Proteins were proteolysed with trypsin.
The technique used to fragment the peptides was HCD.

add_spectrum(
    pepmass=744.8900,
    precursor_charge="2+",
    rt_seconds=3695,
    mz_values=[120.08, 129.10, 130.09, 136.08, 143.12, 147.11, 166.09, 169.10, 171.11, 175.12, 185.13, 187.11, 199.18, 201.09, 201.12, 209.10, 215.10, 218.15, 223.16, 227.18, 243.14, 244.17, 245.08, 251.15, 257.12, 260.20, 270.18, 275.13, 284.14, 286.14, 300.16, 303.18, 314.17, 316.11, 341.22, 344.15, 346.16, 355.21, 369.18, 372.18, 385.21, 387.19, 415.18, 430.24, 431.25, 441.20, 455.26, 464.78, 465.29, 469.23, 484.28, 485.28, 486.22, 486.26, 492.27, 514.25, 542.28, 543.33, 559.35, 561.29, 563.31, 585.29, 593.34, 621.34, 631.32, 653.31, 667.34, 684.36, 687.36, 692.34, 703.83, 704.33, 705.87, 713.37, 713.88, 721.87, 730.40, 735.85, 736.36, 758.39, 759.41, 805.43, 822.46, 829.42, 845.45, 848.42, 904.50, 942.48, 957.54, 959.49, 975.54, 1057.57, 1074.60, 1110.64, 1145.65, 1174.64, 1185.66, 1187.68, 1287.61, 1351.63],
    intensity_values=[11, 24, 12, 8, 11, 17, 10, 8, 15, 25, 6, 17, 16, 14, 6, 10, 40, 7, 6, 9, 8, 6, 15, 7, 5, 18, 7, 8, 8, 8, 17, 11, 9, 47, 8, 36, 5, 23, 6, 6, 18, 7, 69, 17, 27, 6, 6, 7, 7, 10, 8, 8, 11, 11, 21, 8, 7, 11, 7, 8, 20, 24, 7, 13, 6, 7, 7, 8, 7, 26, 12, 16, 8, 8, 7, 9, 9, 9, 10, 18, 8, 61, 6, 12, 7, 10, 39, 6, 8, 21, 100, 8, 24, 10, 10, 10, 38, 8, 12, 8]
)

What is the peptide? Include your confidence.
1. VDEAVAVLQ[Deamidated]AHHAK [99%]

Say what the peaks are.
147.11 [y1 +K], 218.15 [y2 +A], 355.21 [y3 +H], 492.27 [y4 +H], 563.31 [y5 +A], 692.34 [y6 +Q[Deamidated]], 805.43 [y7 +L], 904.50 [y8 +V], 975.54 [y9 +A], 1074.60 [y10 +V], 1145.65 [y11 +A], 215.10 [b2 +VD], 344.15 [b3 +E], 415.18 [b4 +A], 514.25 [b5 +V], 585.29 [b6 +A], 684.36 [b7 +V], 129.10 [y1-H2O], 130.09 [y1-NH3], 201.12 [y2-NH3], 1057.57 [y10-NH3], 187.11 [a2], 387.19 [a4], 270.18 [internal-VAV], 300.16 [internal-EAV], 314.17 [internal-LQ[Deamidated]A], 316.11 [internal-DEA], 341.22 [internal-AVAV], 346.16 [internal-AHH]

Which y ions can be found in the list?
y1, y2, y3, y4, y5, y6, y7, y8, y9, y10 and y11.

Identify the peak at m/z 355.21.
The ion observed at m/z 355.21 is y3. It represents the last 3 residues (HAK), charge 1+.